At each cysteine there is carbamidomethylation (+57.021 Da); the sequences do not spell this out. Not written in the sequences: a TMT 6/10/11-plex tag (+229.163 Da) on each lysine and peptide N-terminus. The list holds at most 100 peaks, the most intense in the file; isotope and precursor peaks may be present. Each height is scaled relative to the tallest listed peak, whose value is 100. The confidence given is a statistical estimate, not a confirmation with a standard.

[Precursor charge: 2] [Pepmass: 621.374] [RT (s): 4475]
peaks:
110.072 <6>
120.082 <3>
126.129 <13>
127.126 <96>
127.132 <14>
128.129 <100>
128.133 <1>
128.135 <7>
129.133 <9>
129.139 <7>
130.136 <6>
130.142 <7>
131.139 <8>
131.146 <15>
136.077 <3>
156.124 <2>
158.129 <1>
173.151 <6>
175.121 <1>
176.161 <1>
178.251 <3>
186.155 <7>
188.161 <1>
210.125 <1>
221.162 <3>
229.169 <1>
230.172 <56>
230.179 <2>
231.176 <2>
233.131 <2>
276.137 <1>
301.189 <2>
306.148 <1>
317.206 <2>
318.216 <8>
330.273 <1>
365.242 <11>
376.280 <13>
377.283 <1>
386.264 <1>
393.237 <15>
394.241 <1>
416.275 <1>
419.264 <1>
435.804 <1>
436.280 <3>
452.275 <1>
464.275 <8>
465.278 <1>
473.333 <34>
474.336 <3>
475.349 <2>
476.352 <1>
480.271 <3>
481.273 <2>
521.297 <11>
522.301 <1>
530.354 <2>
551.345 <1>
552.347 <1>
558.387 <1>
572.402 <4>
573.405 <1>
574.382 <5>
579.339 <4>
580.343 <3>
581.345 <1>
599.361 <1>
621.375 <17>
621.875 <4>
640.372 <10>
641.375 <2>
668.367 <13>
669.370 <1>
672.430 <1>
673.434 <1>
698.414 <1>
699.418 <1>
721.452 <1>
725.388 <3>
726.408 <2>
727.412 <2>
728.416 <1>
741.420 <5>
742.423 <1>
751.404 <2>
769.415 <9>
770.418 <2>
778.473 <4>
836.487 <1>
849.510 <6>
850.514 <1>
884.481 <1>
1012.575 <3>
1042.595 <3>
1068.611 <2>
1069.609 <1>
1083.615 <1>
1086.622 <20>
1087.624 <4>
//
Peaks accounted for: 376.28 is y1 +K; 473.33 is y2 +P; 574.38 is y3 +T; 721.45 is y4 +F; 778.47 is y5 +G; 849.51 is y6 +A; 393.24 is b1 +Y; 464.28 is b2 +A; 521.30 is b3 +G; 668.37 is b4 +F; 769.42 is b5 +T; 751.40 is b5-18; 365.24 is a1; 436.28 is a2; 640.37 is a4; 741.42 is a5; 621.38 is p^2; 276.14 is int AGF; 306.15 is int GFT; 120.08 is Imm-F; 136.08 is Imm-Y; 230.17 is intact tag; 126.13 is reporter ion; 127.13 is reporter ion; 127.13 is reporter ion; 128.13 is reporter ion; 128.13 is reporter ion; 128.14 is reporter ion; 129.13 is reporter ion; 129.14 is reporter ion; 130.14 is reporter ion; 130.14 is reporter ion; 131.14 is reporter ion; 131.15 is reporter ion; 231.18 is intact tag 13C; 377.28 is y1 13C; 394.24 is b1 13C; 465.28 is b2 13C; 474.34 is y2 13C; 522.30 is b3 13C; 621.88 is p^2 13C; 641.38 is a4 13C; 669.37 is b4 13C; 742.42 is a5 13C; 770.42 is b5 13C; 850.51 is y6 13C
Best match: YAGFTPK 0.99
PTMs: only the fixed ones | Elemental formula: C54[13C]8H94N10[15N]2O14 | Cleavages seen: 6 of 6 | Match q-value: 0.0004 | From protein: Reductive dehalogenase (Dhaf_0696, B8FVX4) | Measured neutral mass: 1240.733 Da

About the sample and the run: Source species: Desulfitobacterium hafniense DCB-2. Experimental condition: strain: DCB-2; material: cells; extract: OFF-Gel peptide fraction; fraction: 12. The digestion used trypsin. How were the spectra acquired? On Orbitrap Fusion Lumos, using HCD.